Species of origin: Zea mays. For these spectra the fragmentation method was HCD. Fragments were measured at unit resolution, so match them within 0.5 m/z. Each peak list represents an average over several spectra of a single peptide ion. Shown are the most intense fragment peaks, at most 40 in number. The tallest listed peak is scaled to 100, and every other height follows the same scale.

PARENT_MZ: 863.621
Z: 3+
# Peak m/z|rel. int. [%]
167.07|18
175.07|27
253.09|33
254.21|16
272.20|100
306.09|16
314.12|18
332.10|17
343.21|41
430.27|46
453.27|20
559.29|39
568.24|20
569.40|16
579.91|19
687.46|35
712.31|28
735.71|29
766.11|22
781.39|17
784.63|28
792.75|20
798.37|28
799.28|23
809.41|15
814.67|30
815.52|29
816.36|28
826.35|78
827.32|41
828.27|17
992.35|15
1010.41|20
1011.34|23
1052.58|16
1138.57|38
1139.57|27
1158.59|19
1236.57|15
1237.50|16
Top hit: HDAEDSGNPSFS[Phospho]S[Phospho]S[Phospho]DEQESAPR
Reliability: more likely than not, 65%
Runners-up: HDAEDSGNPS[Phospho]FS[Phospho]S[Phospho]SDEQESAPR, less likely, 10%; HDAEDSGNPS[Phospho]FSS[Phospho]S[Phospho]DEQESAPR, less likely, 10%; HDAEDSGNPS[Phospho]FS[Phospho]SS[Phospho]DEQESAPR, less likely, 10%
Ion assignments (first sequence): 272.20 [y2], 826.35 [b8], 430.27 [y4], 827.32 [b8 13C], 343.21 [y3], 559.29 [y5], 687.46 [y6], 253.09 [b2], 798.37 [y7-H2O or a8], 712.31 [b7], 175.07 [y1], 1011.34 [y17++], 568.24 [b5], 453.27 [b4], 1010.41 [b10], 306.09 [b3-H2O], 992.35 [b10-H2O]